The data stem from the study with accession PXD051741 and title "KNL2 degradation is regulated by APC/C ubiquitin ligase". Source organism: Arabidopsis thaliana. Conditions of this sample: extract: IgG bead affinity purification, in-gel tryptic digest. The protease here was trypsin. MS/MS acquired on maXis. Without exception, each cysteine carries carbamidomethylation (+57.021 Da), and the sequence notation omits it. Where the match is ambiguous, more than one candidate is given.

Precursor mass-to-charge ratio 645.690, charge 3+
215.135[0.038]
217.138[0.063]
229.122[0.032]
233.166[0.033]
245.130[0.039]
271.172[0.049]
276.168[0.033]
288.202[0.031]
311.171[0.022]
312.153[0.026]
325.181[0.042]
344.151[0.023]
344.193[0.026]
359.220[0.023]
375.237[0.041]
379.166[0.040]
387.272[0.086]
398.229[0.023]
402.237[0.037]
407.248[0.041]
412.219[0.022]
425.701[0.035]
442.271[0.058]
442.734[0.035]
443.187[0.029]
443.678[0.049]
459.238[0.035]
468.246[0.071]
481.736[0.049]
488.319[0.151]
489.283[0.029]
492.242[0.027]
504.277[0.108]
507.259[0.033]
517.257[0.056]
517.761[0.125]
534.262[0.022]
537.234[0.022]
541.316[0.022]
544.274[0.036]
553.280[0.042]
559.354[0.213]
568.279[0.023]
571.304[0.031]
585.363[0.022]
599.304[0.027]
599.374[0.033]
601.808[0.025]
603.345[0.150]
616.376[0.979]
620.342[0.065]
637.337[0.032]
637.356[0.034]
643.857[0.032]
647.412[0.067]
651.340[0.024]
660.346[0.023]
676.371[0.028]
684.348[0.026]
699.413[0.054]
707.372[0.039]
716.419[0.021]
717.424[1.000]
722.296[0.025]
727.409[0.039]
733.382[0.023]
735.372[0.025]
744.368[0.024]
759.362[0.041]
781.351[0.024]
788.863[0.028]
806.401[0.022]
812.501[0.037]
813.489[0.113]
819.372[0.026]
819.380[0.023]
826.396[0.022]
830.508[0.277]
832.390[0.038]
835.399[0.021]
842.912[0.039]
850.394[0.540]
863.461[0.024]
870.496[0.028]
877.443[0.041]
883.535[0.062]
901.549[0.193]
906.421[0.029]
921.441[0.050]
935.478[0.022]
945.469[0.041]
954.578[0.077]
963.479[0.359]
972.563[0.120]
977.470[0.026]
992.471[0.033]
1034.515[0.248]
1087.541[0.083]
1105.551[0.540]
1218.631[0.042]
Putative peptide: KSQYLDDIAALTGATVIR [very high]
Chemical formula: C85H143N23O28; Theoretical neutral mass: 1934.0473 Da; Intensity explained: 71%; Bond coverage: 14 of 17; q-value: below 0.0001; Measured neutral mass: 1934.048 Da; Residues whose order the peaks leave open: K1-Q3, I17-R18
Fragment assignments: y2 288.202, y3 387.272, y4 488.319, y5 559.354, y6 616.376, y7 717.424, y7^2 359.220, y8 830.508, y9 901.549, b3 344.193, b4 507.259, b5 620.342, b6 735.372, b7 850.394, b7^2 425.701, b8 963.479, b9 1034.515, b9^2 517.761, b10 1105.551, b10^2 553.280, b11 1218.631, b12^2 660.346, y7-H2O 699.413, y8-H2O 812.501, y8-NH3 813.489, y8-NH3^2 407.248, y9-H2O 883.535, y9-H2O^2 442.271, y10-H2O 954.578, b7-H2O 832.390, b8-H2O 945.469, b10-H2O 1087.541, b10-H2O^2 544.274, b12-H2O^2 651.340, a6 707.372, a8 935.478, int SQYL 492.242